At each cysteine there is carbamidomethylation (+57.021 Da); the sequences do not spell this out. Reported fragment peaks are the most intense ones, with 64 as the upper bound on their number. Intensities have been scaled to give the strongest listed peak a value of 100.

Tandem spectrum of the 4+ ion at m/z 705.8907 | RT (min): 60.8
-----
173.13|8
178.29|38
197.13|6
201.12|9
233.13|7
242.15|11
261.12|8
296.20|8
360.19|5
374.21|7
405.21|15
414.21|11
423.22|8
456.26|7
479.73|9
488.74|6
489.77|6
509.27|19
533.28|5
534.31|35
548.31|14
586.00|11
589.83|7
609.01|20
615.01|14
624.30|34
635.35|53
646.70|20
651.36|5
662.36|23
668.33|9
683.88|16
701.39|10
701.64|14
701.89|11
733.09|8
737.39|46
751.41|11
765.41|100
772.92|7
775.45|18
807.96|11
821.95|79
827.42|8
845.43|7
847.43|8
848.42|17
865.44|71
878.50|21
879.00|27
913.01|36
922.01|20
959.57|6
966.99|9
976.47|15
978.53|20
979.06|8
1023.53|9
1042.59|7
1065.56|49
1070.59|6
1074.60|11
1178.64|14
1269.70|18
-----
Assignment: no confident match
Measured neutral mass: 2819.534 Da

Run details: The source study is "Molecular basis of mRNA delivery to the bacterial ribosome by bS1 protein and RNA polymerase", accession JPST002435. The sample was sourced from Escherichia coli. The sample: fraction: peptide SEC fraction 6. Proteins were digested with trypsin. Fragmentation by HCD; spectra measured on Orbitrap Fusion Lumos.